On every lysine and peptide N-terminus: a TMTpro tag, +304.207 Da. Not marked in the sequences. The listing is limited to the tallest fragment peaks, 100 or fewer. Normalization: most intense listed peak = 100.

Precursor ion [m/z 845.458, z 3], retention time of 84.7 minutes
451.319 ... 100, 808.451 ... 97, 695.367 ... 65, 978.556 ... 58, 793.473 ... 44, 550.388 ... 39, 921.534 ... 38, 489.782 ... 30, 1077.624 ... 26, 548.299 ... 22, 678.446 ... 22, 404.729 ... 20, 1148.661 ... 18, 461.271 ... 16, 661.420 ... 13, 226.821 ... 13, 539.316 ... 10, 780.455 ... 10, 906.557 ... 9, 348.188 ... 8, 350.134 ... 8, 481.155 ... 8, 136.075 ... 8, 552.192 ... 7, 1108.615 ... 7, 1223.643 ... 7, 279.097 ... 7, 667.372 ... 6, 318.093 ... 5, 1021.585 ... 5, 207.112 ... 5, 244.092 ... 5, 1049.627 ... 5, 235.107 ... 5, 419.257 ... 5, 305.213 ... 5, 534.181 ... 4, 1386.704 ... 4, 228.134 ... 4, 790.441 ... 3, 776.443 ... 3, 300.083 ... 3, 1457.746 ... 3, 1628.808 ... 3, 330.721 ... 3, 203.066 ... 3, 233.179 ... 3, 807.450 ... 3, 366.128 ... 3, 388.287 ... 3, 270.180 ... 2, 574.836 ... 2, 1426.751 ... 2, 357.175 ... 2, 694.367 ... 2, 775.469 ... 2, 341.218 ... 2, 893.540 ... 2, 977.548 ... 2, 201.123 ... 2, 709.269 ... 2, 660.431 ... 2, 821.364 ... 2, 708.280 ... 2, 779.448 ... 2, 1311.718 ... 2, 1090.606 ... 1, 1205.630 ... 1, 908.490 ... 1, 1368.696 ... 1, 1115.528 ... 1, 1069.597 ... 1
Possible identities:
  NEFIIGVAYDSDIDQVK (confidence 99%)
Mods: only the fixed ones
Elemental formula: C102[13C]14H182N22[15N]4O36
Bond coverage: 16 of 16
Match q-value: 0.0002
Order not fixed by the main ion series: none
Fragment assignments: 451.319 (y(1)) | 550.388 (y(2)) | 678.446 (y(3)) | 793.473 (y(4)) | 906.557 (y(5)) | 1021.585 (y(6)) | 1108.615 (y(7)) | 1223.643 (y(8)) | 1386.704 (y(9)) | 1457.746 (y(10)) | 419.257 (b(1)) | 548.299 (b(2)) | 695.367 (b(3)) | 808.451 (b(4)) | 921.534 (b(5)) | 978.556 (b(6)) | 1077.624 (b(7)) | 1148.661 (b(8)) | 1311.718 (b(9)) | 1426.751 (b(10)) | 1628.808 (b(12)) | 660.431 (y(3)-18) | 661.420 (y(3)-17) | 775.469 (y(4)-18) | 776.443 (y(4)-17) | 1090.606 (y(7)-18) | 1205.630 (y(8)-18) | 1368.696 (y(9)-18) | 790.441 (b(4)-18) | 667.372 (a(3)) | 780.455 (a(4)) | 893.540 (a(5)) | 1049.627 (a(7)) | 203.066 (int. DS) | 207.112 (int. AY-28) | 228.134 (int. QV) | 235.107 (int. AY) | 244.092 (int. DQ) | 270.180 (int. IGV) | 279.097 (int. YD) | 300.083 (int. DSD-18) | 318.093 (int. DSD) | 341.218 (int. IGVA) | 350.134 (int. AYD) | 357.175 (int. IDQ) | 366.128 (int. YDS) | 481.155 (int. YDSD) | 136.075 (immonium Y) | 305.213 (tag ion)

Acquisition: Enzyme used for proteolysis: trypsin. Instrument for these spectra: Orbitrap Fusion Lumos.